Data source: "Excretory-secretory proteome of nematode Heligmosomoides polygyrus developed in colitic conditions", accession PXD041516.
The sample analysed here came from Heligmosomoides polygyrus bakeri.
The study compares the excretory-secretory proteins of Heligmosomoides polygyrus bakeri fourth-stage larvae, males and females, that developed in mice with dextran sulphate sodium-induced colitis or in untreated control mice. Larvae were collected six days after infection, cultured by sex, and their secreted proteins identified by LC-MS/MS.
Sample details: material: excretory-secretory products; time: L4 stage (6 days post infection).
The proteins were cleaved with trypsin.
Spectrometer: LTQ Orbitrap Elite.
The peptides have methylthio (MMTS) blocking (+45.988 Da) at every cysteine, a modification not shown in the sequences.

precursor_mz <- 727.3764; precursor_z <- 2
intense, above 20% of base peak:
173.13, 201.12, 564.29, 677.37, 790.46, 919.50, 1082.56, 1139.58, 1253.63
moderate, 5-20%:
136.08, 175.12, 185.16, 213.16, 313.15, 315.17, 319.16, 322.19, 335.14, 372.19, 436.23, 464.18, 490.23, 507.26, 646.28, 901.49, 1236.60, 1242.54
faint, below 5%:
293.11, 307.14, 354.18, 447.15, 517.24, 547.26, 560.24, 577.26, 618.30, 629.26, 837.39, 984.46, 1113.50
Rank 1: SINGYELIQNFR
Estimated confidence: confident, 99%
Mods: none
Formula: C65H100N18O20
Error: +1.5 ppm
Intensity explained: 86%
Species: Heligmosomoides polygyrus
Termini: one end was not made by the enzyme
Peak labels: [(175.12, "y1"), (322.19, "y2"), (436.23, "y3"), (564.29, "y4"), (677.37, "y5"), (790.46, "y6"), (919.50, "y7"), (1082.56, "y8"), (1139.58, "y9"), (1253.63, "y10"), (201.12, "b2"), (315.17, "b3"), (372.19, "b4"), (547.26, "y4-17"), (901.49, "y7-18"), (1236.60, "y10-17"), (354.18, "b4-18"), (517.24, "b5-18"), (646.28, "b6-18"), (173.13, "a2"), (293.11, "int. YE"), (335.14, "int. NGY"), (464.18, "int. NGYE"), (136.08, "Y immonium")]